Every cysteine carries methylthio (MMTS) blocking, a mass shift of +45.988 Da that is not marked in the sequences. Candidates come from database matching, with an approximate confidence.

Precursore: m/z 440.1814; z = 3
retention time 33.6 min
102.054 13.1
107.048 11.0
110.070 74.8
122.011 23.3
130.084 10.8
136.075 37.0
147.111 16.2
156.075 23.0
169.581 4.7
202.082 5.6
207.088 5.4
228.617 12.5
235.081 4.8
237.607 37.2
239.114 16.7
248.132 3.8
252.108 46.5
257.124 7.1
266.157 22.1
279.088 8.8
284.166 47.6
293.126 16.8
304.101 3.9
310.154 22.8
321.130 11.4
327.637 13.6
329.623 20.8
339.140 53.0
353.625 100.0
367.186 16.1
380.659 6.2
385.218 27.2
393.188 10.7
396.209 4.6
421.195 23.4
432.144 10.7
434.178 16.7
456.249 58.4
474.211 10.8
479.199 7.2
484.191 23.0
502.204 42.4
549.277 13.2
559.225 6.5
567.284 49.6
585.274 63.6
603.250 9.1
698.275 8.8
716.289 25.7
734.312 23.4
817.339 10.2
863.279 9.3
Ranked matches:
  HNSYTCE(-18.01)ATHK | high, 90%
Modifications: dehydration on E7
Chemical formula: C54H79N17O18S2
Identified fragments: Imm-H (110.07) | y1-NH3 (130.08) | Imm-Y (136.08) | y1 (147.11) | internal NS (202.08) | b2-NH3 (235.08) | internal TH (239.11) | b2 (252.11) | y2 (284.17) | b5-H2O(2+) (293.13) | b3-H2O (321.13) | b3 (339.14) | y3 (385.22) | b7(2+) (432.14) | precursor-H2O(3+) (434.18) | y4 (456.25) | a4 (474.21) | b4-H2O (484.19) | b4 (502.20) | y5-H2O (549.28) | y5 (567.28) | b5 (603.25) | y6-H2O (698.28) | y6 (716.29) | y7 (817.34) | b7 (863.28)

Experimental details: Digestion of the proteins employed trypsin. Acquisition instrument: LTQ Orbitrap Elite.